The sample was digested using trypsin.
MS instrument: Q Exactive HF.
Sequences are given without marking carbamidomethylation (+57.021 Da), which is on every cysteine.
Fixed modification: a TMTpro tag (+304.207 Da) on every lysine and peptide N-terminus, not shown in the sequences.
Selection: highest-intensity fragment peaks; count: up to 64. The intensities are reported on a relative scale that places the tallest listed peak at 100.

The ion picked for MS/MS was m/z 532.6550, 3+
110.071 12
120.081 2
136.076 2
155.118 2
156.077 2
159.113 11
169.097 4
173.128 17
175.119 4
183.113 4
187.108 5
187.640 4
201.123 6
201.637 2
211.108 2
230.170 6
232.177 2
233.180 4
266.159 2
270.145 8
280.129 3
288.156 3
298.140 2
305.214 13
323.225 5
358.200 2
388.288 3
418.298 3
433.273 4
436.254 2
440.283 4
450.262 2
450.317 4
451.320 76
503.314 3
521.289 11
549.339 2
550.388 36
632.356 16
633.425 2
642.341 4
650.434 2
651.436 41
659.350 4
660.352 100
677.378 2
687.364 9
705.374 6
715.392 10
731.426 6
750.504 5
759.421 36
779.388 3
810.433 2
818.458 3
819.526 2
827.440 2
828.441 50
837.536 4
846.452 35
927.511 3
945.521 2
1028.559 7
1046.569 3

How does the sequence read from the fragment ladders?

The uncharged mass of the precursor at m/z 532.6550 (3+) is 1594.943 Da.

Stepping through the y ions from the C-terminus, beginning from water plus a proton (19.018):
y1 451.320: +432.302 = K(+304.21)
y2 550.388: +99.068 = V
y3 651.436: +101.048 = T
y4 750.504: +99.068 = V
y5 837.536: +87.032 = S
Spacing between the final y ion and MH+: 758.41 = an unassigned stretch

Start at 1.007 (a proton) and follow the b series from the N-terminus:
b? 660.352: +659.345 = an unassigned stretch
b? 759.421: +99.069 = V
b? 846.452: +87.031 = S
b? 945.521: +99.069 = V
b? 1046.569: +101.048 = T
Last b ion to whole peptide (MH+, less water): 531.37 = a gap consistent with K(+304.21) + V

So far the sequence reads <gap 659.345>VSVTVK, with masses in place of the unread parts.

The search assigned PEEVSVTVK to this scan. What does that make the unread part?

- [+304.2071]-PEE: calculated 659.345, observed 659.345
The whole peptide comes to 1594.943 Da, against 1594.943 measured.

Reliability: 99%
Ion assignments:
b3+	660.352
y1+	451.320
b5-H2O+	828.441
y3+	651.436
b4+	759.421
y2+	550.388
b5+	846.452
internal VT-CO	173.128
a3+	632.356
intact tag	305.214
internal VS-CO	159.113
internal SVT-H2O	270.145
b7-H2O+	1028.559
internal VT	201.123
a4+	731.426
y4+	750.504
internal VS	187.108
internal VT-H2O	183.113
b3-H2O+	642.341
y5+	837.536
internal VS-H2O	169.097
internal SVT	288.156
a5+	818.458
b6-H2O+	927.511
b7+	1046.569
a2+	503.314
b6+	945.521
y3-H2O+	633.425
y5-H2O+	819.526